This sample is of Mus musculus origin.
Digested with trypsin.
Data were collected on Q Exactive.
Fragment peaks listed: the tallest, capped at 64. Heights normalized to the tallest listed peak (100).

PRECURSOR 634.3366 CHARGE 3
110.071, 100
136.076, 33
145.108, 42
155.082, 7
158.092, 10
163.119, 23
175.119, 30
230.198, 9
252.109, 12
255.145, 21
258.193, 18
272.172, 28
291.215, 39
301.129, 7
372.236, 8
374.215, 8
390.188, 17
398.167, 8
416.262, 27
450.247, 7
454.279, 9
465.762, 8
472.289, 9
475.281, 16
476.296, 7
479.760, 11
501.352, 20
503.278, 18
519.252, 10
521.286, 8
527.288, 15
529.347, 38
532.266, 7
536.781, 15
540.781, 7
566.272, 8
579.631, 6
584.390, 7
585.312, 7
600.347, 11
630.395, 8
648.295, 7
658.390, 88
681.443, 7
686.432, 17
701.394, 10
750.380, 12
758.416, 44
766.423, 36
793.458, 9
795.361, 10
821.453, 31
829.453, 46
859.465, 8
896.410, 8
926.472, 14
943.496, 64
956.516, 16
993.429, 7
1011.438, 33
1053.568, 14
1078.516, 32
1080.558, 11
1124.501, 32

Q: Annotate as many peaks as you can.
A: y(1)+ = 175.12, y(2)+ = 272.17, y(4)+ = 472.29, y(5)+ = 600.35, y(6)+ = 701.39, y(7)+ = 758.42, y(8)+ = 829.45, y(9)+ = 943.50, y(10)+ = 1080.56, y(10)++ = 540.78, b(1)+ = 258.19, b(3)+ = 416.26, b(4)+ = 529.35, b(5)+ = 658.39, b(6)+ = 821.45, b(7)++ = 479.76, b(8)++ = 536.78, y(1)-NH3+ = 158.09, y(2)-NH3+ = 255.15, y(4)-H2O+ = 454.28, y(9)-NH3+ = 926.47, y(10)-NH3++ = 532.27, a(1)+ = 230.20, a(4)+ = 501.35, a(5)+ = 630.40, a(6)+ = 793.46, internal HN = 252.11, internal YH = 301.13, immonium H = 110.07, immonium Y = 136.08, cleaved tag = 145.11

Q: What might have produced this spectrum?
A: (+144.10)-ITGLEYHNAGTQTVPR (prob. 0.99)

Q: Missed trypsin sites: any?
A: Missed sites: 0.